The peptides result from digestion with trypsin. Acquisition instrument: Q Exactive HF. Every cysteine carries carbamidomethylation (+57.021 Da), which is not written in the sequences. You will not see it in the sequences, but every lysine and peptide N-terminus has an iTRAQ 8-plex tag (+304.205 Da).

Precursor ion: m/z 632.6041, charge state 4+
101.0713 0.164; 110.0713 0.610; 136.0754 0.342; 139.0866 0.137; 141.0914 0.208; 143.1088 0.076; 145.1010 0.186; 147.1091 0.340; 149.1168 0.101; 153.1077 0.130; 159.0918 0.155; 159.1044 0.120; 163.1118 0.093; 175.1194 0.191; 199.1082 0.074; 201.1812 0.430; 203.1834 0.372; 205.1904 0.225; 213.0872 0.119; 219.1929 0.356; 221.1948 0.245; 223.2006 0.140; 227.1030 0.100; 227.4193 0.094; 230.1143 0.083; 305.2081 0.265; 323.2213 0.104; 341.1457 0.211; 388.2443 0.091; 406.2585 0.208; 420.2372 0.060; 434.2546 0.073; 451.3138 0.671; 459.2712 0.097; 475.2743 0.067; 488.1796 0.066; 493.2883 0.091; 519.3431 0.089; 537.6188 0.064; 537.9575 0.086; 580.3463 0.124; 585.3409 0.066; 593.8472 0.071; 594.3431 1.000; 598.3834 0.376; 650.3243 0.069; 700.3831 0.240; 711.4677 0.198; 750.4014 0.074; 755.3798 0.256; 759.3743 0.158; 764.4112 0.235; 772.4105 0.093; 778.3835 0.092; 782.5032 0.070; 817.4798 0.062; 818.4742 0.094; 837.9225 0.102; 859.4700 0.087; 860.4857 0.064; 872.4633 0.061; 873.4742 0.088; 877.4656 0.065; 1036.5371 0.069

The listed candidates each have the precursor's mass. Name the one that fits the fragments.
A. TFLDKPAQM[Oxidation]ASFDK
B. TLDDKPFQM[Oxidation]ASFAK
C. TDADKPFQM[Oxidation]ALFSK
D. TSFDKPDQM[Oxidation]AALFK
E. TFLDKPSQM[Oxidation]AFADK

Final answer: D, TSFDKPDQM[Oxidation]AALFK.

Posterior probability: 0.99
What each peak is: Imm-Q = 101.0713 | intact tag = 305.2081 | int PDQ = 341.1457 | b1 = 406.2585 | y1 = 451.3138 | b2-H2O = 475.2743 | int PDQM[Oxidation] = 488.1796 | b2 = 493.2883 | b5-H2O^2 = 585.3409 | b5^2 = 594.3431 | y2 = 598.3834 | b7^2 = 700.3831 | y3 = 711.4677 | b4 = 755.3798 | b8^2 = 764.4112 | y4 = 782.5032 | b9^2 = 837.9225